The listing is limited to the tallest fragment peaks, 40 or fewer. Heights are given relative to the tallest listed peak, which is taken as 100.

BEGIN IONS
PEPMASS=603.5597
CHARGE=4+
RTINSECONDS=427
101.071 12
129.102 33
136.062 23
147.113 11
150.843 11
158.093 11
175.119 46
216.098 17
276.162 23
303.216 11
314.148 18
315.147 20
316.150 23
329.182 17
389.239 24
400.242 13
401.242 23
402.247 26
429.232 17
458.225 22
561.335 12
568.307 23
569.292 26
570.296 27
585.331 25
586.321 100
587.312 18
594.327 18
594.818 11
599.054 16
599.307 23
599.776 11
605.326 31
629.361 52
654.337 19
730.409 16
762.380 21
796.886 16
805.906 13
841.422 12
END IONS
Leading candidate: RKPEEKGQDAPATDSATPEKQK
Confidence: 90%
Modified residues: none | Chemical formula: C100H167N31O38 | Mass error: +0.4 ppm | Share of listed intensity explained: 31% | Bond coverage: 7 of 21 | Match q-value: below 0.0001 | Organism: Akkermansia muciniphila | Neutral mass: 2410.210 Da | Residues whose order the peaks leave open: R1-A10, P11-A12, T13-D14, P18-Q21
Interpreted peaks: 101.071 immonium Q; 129.102 y1-H2O; 147.113 y1; 570.296 b10++; 599.054 p-H2O++++; 599.307 p-NH3++++; 629.361 y5; 654.337 b12++; 730.409 y6; 762.380 b14++; 796.886 b15-H2O++; 805.906 b15++; 841.422 b16++

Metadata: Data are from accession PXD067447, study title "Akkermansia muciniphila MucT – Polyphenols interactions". Derived from Akkermansia muciniphila ATCC BAA-835. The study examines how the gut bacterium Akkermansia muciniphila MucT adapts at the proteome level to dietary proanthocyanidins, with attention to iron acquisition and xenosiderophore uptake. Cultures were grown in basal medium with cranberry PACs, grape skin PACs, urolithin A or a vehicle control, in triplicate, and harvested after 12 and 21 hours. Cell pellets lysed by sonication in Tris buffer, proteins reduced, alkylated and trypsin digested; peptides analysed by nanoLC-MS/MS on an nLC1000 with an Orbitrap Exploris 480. Recorded for this sample: strain: MucT (ATCC BAA-835); material: cells; medium: basal medium; treatment: vehicle control; time: 21 h. Proteolysis was carried out with trypsin. Mass spectrometer Orbitrap Exploris 480, fragmentation HCD.